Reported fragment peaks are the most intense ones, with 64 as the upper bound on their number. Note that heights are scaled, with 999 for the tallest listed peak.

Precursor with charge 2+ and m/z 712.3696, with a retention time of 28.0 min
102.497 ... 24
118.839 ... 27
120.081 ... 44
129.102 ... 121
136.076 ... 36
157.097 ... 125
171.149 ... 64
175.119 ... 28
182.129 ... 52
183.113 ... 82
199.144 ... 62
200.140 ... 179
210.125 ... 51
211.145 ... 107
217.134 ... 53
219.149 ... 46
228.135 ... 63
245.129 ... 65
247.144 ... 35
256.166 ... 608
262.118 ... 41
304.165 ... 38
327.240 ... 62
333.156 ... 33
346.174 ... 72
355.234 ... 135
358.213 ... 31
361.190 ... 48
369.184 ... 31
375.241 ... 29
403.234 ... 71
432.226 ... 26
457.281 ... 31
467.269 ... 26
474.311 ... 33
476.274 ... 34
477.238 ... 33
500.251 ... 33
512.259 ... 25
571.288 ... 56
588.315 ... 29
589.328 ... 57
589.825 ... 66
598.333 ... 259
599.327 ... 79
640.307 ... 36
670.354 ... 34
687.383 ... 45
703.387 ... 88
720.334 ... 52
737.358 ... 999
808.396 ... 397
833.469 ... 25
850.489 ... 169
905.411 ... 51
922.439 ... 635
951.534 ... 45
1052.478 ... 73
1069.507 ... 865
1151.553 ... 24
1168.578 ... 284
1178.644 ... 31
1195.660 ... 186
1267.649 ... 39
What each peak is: 737.358 y6, 1069.507 y9, 922.439 y8, 256.166 b3, 808.396 y7, 1168.578 y10, 598.333 b6-H2O, 355.234 b4, 157.097 b2, 129.102 a2, 1052.478 y9-NH3, 171.149 internal VV-CO, 327.240 a4, 199.144 internal VV, 720.334 y6-NH3, 905.411 y8-NH3, 361.190 internal VFN, 219.149 internal VF-CO, 687.383 b7, 120.081 imm F, 262.118 internal FN, 1267.649 y11, 640.307 y5, 136.076 imm Y, 247.144 internal VF, 670.354 b7-NH3, 477.238 y4, 333.156 internal FNA, 369.184 y6++, 175.119 y1, 432.226 internal VFNA, 1151.553 y10-NH3
Top hit: GVVVFNAPYSNTR - 0.99
Modifications: none | Elemental formula: C64H98N18O19 | Precursor mass error: -0.6 ppm | Explained intensity: 73% | Bonds covered: 9 of 12 | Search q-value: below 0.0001 | Source protein: D-3-phosphoglycerate dehydrogenase (Celly_0320, F0RHP6) | Observed mass: 1422.725 Da

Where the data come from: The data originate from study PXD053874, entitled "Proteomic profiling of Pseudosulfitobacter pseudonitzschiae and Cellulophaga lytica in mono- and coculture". Organisms in this study: Cellulophaga lytica and Pseudosulfitobacter pseudonitzschiae. Conditions of this sample: material: cells from agar colonies; medium: RMAR agar (1.2% agar). The peptides come from proteins digested with trypsin. Instrument: Orbitrap Exploris 480, HCD.